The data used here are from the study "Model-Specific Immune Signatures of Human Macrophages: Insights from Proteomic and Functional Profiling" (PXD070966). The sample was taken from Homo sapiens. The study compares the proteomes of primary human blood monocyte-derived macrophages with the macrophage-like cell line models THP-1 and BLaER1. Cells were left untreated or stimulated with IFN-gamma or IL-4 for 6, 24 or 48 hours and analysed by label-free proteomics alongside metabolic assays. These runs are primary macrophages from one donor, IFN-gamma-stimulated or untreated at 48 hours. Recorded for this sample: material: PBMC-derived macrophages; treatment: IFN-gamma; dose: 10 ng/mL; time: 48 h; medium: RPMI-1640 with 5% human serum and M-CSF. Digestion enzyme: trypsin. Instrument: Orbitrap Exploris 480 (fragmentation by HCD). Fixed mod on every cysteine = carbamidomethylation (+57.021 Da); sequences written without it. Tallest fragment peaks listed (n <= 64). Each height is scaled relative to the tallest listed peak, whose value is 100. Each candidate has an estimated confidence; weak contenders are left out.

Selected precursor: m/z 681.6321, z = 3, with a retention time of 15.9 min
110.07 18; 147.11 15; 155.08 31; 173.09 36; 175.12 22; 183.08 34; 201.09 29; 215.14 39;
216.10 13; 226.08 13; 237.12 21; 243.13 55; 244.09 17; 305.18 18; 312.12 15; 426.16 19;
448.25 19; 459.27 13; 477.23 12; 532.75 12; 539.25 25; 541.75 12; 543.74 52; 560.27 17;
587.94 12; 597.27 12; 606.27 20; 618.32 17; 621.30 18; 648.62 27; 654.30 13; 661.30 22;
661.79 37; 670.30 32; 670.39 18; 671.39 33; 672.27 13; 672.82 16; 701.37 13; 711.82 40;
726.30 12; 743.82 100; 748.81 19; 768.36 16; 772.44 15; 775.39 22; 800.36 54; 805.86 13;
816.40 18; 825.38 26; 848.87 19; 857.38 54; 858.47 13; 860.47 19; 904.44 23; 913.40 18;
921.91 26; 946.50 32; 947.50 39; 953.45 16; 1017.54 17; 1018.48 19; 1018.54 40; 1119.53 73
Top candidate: EAENLM[Oxidation]QEEHDNQANVR [99%]
Mods: oxidation on M6
Calculated monoisotopic mass: 2041.8759 Da
Precursor mass error: -0.7 ppm
Intensity explained: 51%
Bonds covered: 12 of 16
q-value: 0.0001
Protein's organism: Homo sapiens
Observed mass: 2041.874 Da
Order not fixed by the main ion series: E1-A2, N12-Q13, A14-V16
Explained peaks:
| m/z | ion |
|---|---|
| 175.12 | y1 |
| 459.27 | y4 |
| 701.37 | y6 |
| 816.40 | y7 |
| 953.45 | y8 |
| 477.23 | y8^2 |
| 541.75 | y9^2 |
| 606.27 | y10^2 |
| 670.30 | y11^2 |
| 743.82 | y12^2 |
| 800.36 | y13^2 |
| 857.38 | y14^2 |
| 921.91 | y15^2 |
| 201.09 | b2 |
| 532.75 | y9-18^2 |
| 597.27 | y10-18^2 |
| 661.30 | y11-18^2 |
| 661.79 | y11-17^2 |
| 711.82 | y12-64^2 |
| 768.36 | y13-64^2 |
| 825.38 | y14-64^2 |
| 848.87 | y14-17^2 |
| 913.40 | y15-17^2 |
| 183.08 | b2-18 |
| 312.12 | b3-18 |
| 426.16 | b4-18 |
| 539.25 | b5-18 |
| 173.09 | a2 |
| 216.10 | int. EN-28 |
| 226.08 | int. EN-18 |
| 244.09 | int. EN |
| 110.07 | immonium H |
Looks chimeric with: IETNENNLESAK/2 at m/z 681.33, with y1 147.11, b2 243.13, y3 305.18, y7 775.39, y8 904.44, y9 1018.48, y10 1119.53